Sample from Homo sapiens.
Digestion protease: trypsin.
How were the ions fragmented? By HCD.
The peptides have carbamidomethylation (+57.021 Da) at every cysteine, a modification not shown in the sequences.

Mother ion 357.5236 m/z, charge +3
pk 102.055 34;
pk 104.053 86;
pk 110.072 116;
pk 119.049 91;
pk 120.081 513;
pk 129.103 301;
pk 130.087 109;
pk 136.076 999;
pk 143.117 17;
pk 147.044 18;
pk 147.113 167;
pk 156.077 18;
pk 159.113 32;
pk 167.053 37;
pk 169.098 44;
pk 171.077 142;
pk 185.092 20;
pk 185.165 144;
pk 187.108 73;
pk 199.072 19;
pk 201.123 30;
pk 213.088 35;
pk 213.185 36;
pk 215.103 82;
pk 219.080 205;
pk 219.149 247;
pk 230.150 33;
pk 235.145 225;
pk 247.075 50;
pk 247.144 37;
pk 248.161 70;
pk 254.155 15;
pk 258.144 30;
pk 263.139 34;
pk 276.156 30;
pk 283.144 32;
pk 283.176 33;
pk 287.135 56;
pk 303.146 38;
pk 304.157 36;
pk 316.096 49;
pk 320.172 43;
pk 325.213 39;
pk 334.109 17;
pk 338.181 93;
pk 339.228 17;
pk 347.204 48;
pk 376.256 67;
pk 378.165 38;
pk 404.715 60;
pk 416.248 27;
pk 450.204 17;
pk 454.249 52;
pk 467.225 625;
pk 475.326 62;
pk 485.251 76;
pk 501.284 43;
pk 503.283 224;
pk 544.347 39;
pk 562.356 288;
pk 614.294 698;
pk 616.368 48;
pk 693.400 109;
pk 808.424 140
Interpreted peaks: Imm-M = 104.05 | y1-H2O = 129.10 | y1-NH3 = 130.09 | Imm-Y = 136.08 | y1 = 147.11 | y2-H2O = 230.15 | a2 = 235.15 | y2 = 248.16 | b2 = 263.14 | int(DMS-H2O) = 316.10 | int(DMS) = 334.11 | y6(2+) = 347.20 | y3 = 376.26 | b3 = 378.17 | y7(2+) = 404.72 | int(SVKT) = 416.25 | y8(2+) = 454.25 | y4 = 475.33 | y5-H2O = 544.35 | y5 = 562.36 | y6 = 693.40 | y7 = 808.42
Peptide call: YVDMSVKTK
Assignment confidence: 0.99
Also possible: nothing close
Mods: none | Elemental formula: C47H79N11O15S | Precursor error: +1.1 ppm | Intensity explained: 42% | Protein: ATP synthase peripheral stalk subunit OSCP, mitochondrial (ATP5PO, P48047) | Precursor neutral mass: 1069.549 Da | Order not shown by the fragments: none